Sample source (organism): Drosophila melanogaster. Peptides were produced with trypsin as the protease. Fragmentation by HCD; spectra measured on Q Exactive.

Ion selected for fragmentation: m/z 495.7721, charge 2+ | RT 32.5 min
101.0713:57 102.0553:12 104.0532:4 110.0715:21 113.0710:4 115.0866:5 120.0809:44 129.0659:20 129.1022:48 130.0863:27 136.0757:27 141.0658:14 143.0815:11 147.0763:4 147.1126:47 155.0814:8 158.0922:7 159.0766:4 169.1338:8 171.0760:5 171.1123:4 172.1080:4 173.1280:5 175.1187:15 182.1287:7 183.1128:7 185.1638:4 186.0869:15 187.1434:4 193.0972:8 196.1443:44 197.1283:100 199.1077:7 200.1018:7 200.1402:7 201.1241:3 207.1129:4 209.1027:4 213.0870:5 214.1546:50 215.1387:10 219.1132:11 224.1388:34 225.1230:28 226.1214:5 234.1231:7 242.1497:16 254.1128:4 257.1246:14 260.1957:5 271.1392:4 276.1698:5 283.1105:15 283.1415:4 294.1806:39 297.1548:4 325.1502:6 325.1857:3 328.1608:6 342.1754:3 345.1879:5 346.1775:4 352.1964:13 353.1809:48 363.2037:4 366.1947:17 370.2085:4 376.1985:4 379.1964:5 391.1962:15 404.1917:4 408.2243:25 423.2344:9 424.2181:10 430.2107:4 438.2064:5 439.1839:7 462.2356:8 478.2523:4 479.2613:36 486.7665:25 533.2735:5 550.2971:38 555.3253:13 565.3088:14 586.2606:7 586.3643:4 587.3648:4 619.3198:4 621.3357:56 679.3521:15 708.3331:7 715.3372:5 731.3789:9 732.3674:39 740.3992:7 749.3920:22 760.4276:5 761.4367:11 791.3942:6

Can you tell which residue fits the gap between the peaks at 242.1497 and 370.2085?
A difference of 128.0588 is observed; it matches glutamine (Q), residue mass 128.0586.

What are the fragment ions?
{"a1": 101.07, "internal AA-CO": 115.09, "imm. F": 120.08, "y1-H2O": 129.10, "y1-NH3": 130.09, "internal AA": 143.08, "y1": 147.11, "internal AN-CO": 158.09, "internal QA-CO": 172.11, "internal AN": 186.09, "internal QA": 200.10, "a2": 214.15, "b2-H2O": 224.14, "b2-NH3": 225.12, "b2": 242.15, "internal AAN": 257.12, "internal QAA": 271.14, "y2-H2O": 276.17, "y2": 294.18, "internal AAAN": 328.16, "internal QAAA": 342.18, "b3-H2O": 352.20, "b3-NH3": 353.18, "b3": 370.21, "y3-NH3": 391.20, "internal AANF": 404.19, "y3": 408.22, "b4-H2O": 423.23, "b4-NH3": 424.22, "y4-NH3": 462.24, "y4": 479.26, "precursor-H2O 2+": 486.77, "y5-NH3": 533.27, "y5": 550.30, "b6-H2O": 565.31, "y6": 621.34, "b7-H2O": 679.35, "y7-NH3": 732.37, "y7": 749.39}

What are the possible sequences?
QLQAAANFK
Reliability: firm, 99%

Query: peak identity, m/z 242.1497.
m/z 242.1497 corresponds to b2, i.e. the first 2 residues (QL), charge 1+.

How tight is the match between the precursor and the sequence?
Calc. m/z 495.7720, error +0.2 ppm.